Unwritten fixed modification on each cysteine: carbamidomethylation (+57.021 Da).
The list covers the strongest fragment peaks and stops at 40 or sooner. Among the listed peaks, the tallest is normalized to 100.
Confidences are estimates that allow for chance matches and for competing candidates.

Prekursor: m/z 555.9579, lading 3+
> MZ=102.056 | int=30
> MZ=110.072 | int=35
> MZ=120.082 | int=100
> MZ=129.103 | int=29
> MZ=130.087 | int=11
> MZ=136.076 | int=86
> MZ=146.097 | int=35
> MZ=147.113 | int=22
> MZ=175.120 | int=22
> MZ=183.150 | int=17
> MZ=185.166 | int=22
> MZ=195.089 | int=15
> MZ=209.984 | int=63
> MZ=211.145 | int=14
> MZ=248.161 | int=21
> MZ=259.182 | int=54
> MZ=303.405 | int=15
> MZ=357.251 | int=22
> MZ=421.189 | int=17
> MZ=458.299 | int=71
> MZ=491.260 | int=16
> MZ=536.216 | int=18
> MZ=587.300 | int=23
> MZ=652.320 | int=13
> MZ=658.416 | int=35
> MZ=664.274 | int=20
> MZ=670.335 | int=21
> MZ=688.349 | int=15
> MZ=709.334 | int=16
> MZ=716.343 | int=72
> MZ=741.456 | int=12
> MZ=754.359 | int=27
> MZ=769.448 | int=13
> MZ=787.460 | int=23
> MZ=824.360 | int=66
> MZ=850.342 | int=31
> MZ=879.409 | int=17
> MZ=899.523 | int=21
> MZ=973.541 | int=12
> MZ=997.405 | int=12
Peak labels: y1 at 147.113 | y2 at 248.161 | y4 at 458.299 | y6 at 658.416 | y7 at 787.460 | y11^2 at 670.335 | b5 at 587.300 | b6 at 716.343 | b7 at 879.409 | y1-18 at 129.103 | y1-17 at 130.087 | y7-18 at 769.448 | a6 at 688.349 | Imm-E at 102.056 | Imm-Y at 136.076
Candidate: LRGMEEYESLPLTK - 0.99
Chemical formula: C73H120N18O24S
Mass error: +4.5 ppm
Bond coverage: 8 of 13
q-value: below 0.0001
Precursor neutral mass: 1664.852 Da
Further peaks fit a co-eluting peptide: QHSGFLFGEQDMDR/3 at m/z 556.25, with y1 at 175.120 | y3 at 421.189 | y4 at 536.216 | y5 at 664.274 | y7 at 850.342 | y8 at 997.405

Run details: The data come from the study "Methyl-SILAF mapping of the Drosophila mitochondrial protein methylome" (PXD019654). This one is from Drosophila melanogaster. Enzyme: trypsin. The fragmentation method was HCD.